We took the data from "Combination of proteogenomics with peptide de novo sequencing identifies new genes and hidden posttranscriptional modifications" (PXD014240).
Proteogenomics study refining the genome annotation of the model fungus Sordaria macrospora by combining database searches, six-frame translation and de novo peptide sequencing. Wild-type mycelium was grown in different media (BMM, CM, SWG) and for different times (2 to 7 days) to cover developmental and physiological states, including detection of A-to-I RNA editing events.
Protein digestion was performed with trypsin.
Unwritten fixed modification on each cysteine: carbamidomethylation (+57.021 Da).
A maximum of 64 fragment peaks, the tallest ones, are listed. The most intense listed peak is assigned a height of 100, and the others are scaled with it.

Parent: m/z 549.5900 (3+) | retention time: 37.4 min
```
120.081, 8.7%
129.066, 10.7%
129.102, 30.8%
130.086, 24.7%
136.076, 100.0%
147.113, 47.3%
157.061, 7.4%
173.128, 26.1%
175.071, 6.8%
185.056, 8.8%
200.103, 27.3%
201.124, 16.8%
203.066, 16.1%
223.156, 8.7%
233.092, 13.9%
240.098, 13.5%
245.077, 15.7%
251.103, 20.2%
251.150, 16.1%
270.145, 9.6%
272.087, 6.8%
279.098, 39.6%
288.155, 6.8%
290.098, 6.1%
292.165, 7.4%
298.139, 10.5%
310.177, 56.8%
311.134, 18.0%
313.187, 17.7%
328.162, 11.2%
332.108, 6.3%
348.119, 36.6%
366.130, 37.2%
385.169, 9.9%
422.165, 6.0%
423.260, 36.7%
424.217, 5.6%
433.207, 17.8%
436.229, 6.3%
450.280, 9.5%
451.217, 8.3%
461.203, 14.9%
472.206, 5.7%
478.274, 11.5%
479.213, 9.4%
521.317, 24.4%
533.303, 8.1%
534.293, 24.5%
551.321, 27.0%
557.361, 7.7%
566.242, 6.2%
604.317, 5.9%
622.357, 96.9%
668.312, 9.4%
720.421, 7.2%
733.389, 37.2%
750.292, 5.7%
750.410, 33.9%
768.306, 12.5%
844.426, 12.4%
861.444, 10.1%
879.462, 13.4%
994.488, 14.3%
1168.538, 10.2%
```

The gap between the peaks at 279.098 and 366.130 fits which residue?
With a residue mass of 87.032, serine (S) matches the gap of 87.032.

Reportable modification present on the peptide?
No, none to report.

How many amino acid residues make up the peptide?
It contains 14 residues.

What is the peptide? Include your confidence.
YDSLSSDEQAQLYK [high, 99%]

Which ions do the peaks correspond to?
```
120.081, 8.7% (?)
129.066, 10.7% (?)
129.102, 30.8% (y1-H2O)
130.086, 24.7% (y1-NH3)
136.076, 100.0% (imm. Y)
147.113, 47.3% (y1)
157.061, 7.4% (int. SS-H2O)
173.128, 26.1% (int. SL-CO)
175.071, 6.8% (int. SS)
185.056, 8.8% (int. DS-H2O)
200.103, 27.3% (int. QA)
201.124, 16.8% (int. SL)
203.066, 16.1% (int. DS)
223.156, 8.7% (?)
233.092, 13.9% (?)
240.098, 13.5% (?)
245.077, 15.7% (int. DE)
251.103, 20.2% (a2)
251.150, 16.1% (?)
270.145, 9.6% (int. SLS-H2O)
272.087, 6.8% (int. SSD-H2O)
279.098, 39.6% (b2)
288.155, 6.8% (int. SLS)
290.098, 6.1% (int. SSD)
292.165, 7.4% (y2-H2O)
298.139, 10.5% (?)
310.177, 56.8% (y2)
311.134, 18.0% (?)
313.187, 17.7% (int. AQL)
328.162, 11.2% (int. QAQ)
332.108, 6.3% (int. SDE)
348.119, 36.6% (b3-H2O)
366.130, 37.2% (b3)
385.169, 9.9% (?)
422.165, 6.0% (?)
423.260, 36.7% (y3)
424.217, 5.6% (?)
433.207, 17.8% (?)
436.229, 6.3% (?)
450.280, 9.5% (?)
451.217, 8.3% (a4)
461.203, 14.9% (b4-H2O)
472.206, 5.7% (?)
478.274, 11.5% (?)
479.213, 9.4% (b4)
521.317, 24.4% (?)
533.303, 8.1% (?)
534.293, 24.5% (y4-NH3)
551.321, 27.0% (y4)
557.361, 7.7% (?)
566.242, 6.2% (b5)
604.317, 5.9% (?)
622.357, 96.9% (y5)
668.312, 9.4% (?)
720.421, 7.2% (?)
733.389, 37.2% (y6-NH3)
750.292, 5.7% (b7-H2O)
750.410, 33.9% (y6)
768.306, 12.5% (b7)
844.426, 12.4% (?)
861.444, 10.1% (y7-H2O)
879.462, 13.4% (y7)
994.488, 14.3% (y8)
1168.538, 10.2% (y10)
```

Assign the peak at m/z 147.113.
m/z 147.113 is assigned as y1, that is, the last residue (K), charge 1+.

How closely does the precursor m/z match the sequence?
Since the calculated m/z is 549.5897, the error works out to +0.6 ppm.

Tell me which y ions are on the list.
y1, y2, y3, y4, y5, y6, y7, y8 and y10.

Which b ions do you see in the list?
b2, b3, b4, b5 and b7.